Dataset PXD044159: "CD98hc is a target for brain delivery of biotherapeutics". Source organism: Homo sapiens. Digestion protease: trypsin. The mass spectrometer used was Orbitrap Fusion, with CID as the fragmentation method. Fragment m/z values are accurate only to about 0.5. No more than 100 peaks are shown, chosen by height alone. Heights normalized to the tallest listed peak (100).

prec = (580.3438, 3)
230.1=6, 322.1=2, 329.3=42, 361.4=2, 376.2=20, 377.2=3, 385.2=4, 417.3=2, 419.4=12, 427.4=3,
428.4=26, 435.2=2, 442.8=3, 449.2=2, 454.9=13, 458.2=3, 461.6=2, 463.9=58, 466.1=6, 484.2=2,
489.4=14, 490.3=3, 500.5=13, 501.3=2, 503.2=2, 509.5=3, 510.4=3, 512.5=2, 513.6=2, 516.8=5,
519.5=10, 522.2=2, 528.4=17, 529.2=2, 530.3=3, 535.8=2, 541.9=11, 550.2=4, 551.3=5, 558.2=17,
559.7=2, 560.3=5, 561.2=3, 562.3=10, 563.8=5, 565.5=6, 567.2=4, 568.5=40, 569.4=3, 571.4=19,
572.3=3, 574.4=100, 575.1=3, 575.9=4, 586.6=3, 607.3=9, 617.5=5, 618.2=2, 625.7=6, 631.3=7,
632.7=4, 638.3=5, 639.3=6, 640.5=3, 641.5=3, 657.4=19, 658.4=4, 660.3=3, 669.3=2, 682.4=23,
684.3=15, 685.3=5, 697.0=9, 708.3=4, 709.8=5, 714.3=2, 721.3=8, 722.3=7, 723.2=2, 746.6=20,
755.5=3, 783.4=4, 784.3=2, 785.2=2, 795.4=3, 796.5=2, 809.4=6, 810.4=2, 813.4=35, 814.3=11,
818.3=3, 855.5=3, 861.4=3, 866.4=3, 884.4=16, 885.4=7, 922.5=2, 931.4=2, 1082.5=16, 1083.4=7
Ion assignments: 230.1 = b2 | 329.3 = b3 or y4 2+ | 376.2 = y1 | 377.2 = y1 M+1 | 428.4 = y6 2+ | 454.9 = y7-H2O 2+ | 458.2 = b4 | 463.9 = y7 2+ | 489.4 = y2 | 490.3 = y2 M+1 | 519.5 = y8-H2O 2+ | 528.4 = y8 2+ | 541.9 = b10 2+ | 560.3 = y3 | 571.4 = b5 | 572.3 = b5 M+1 | 574.4 = p-H2O 3+ | 657.4 = y4 | 658.4 = y4 M+1 | 682.4 = b13 2+ | 684.3 = b6 | 685.3 = b6 M+1 | 697.0 = y11-H2O 2+ | 746.6 = y12-H2O 2+ | 755.5 = y12 2+ | 813.4 = b7 | 814.3 = b7 M+1 | 855.5 = y6 | 884.4 = b8 | 885.4 = b8 M+1 | 1082.5 = b10 | 1083.4 = b10 M+1
Plausible peptides:
1. TQVELLEAPTPALK[TMT6plex] (near certain, 99%)
PTMs: a TMT 6/10/11-plex tag on K14
Molecular formula: C76[13C]4H136N17[15N]O24
Calculated mass: 1738.0079 Da
Precursor mass error: +0.9 ppm
Intensity explained: 64%
Bonds covered: 10 of 13
Species: Homo sapiens
Stretches of unproven order: T1-Q2, V3-E4, P9-T10